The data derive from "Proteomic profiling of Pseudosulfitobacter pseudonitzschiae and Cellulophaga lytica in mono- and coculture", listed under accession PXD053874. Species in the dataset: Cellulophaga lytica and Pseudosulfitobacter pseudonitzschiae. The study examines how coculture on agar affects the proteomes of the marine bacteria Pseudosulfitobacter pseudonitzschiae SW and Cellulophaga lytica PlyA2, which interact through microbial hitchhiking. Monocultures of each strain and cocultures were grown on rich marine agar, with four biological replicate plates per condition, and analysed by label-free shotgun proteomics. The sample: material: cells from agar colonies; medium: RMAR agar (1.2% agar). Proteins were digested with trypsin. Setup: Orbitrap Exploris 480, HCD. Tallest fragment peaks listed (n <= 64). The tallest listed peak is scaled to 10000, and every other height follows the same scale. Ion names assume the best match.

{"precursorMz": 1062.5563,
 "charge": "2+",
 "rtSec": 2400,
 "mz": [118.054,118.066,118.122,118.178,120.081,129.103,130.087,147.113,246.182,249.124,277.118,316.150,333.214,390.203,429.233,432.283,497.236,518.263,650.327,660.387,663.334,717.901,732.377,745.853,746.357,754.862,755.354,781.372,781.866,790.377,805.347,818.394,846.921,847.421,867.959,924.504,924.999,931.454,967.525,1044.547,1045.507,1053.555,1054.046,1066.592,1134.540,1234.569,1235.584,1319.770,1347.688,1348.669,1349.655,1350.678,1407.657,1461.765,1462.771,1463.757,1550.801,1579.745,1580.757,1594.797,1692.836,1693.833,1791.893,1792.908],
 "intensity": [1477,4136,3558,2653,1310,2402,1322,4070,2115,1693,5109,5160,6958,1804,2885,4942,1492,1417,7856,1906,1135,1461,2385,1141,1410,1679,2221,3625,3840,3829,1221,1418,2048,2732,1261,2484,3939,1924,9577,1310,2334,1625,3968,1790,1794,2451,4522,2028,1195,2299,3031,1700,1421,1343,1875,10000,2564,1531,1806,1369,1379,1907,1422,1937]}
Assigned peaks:
120.081,imm. F
129.103,y1-H2O
130.087,y1-NH3
147.113,y1
246.182,y2
249.124,a2
277.118,b2
333.214,y3
390.203,b3
432.283,y4
518.263,b4
660.387,y12++
717.901,y13++
745.853,b13-H2O++
746.357,b13-H2O++ 13C
754.862,b13++
781.372,b14-H2O++
781.866,b14-NH3++
790.377,b14++
805.347,b7
846.921,b15++
847.421,b15++ 13C
867.959,y16++
924.504,y17++
924.999,y17++ 13C
931.454,b17-NH3++
1053.555,prec-H2O++
1054.046,prec-NH3++
1319.770,y12
1407.657,b12
1579.745,b14
1580.757,b14 13C
1692.836,b15
1693.833,b15 13C
1791.893,b16
1792.908,b16 13C
Best match: FEIQGDDFREGLTAIVSVK - almost certain
Modifications: none
Molecular formula: C95H150N24O31
Theoretical neutral mass: 2123.0899 Da
Precursor error: +3.8 ppm
Bond coverage: 12 of 18
Protein: DNA gyrase subunit B (gyrB, F0RGC0)
Protein positions: 318-336
Neutral mass: 2123.098 Da
Stretches of unproven order: F1-E2, G5-D6, F8-L12